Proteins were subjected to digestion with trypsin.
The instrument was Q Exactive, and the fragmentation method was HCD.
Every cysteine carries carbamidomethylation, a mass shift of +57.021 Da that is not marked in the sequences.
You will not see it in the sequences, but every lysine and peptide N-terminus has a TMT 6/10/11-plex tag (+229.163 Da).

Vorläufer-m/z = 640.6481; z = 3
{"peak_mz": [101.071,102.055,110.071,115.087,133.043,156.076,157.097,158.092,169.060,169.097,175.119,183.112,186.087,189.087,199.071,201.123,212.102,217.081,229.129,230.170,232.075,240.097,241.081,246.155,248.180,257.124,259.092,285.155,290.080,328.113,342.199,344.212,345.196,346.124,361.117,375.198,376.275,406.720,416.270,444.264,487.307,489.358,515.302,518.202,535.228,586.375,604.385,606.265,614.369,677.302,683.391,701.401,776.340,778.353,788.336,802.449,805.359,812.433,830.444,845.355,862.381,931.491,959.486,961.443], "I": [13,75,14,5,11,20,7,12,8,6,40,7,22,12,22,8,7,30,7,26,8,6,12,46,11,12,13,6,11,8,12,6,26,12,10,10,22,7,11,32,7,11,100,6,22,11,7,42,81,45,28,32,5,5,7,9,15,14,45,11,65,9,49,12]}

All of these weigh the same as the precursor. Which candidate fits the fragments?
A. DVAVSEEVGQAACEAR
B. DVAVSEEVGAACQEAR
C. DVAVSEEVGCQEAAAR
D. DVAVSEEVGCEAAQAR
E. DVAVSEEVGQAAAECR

(A)

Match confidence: 99%
Annotated peaks:
175.119: y1
246.155: y2
375.198: y3
535.228: y4
606.265: y5
677.302: y6
805.359: y7
862.381: y8
961.443: y9
345.196: b1
444.264: b2
515.302: b3
614.369: b4
701.401: b5
830.444: b6
959.486: b7
158.092: y1-NH3
229.129: y2-NH3
518.202: y4-NH3
788.336: y7-NH3
845.355: y8-NH3
683.391: b5-H2O
812.433: b6-H2O
416.270: a2
487.307: a3
586.375: a4
802.449: a6
931.491: a7
157.097: int(VG)
186.087: int(GQ)
189.087: int(SE-CO)
199.071: int(SE-H2O)
217.081: int(SE)
232.075: int(AC)
241.081: int(EE-H2O)
257.124: int(GQA)
259.092: int(EE)
285.155: int(VGQ)
290.080: int(CE)
328.113: int(SEE-H2O)
346.124: int(SEE)
361.117: int(ACE)
101.071: immonium Q
102.055: immonium E
133.043: immonium C(cam)
230.170: intact tag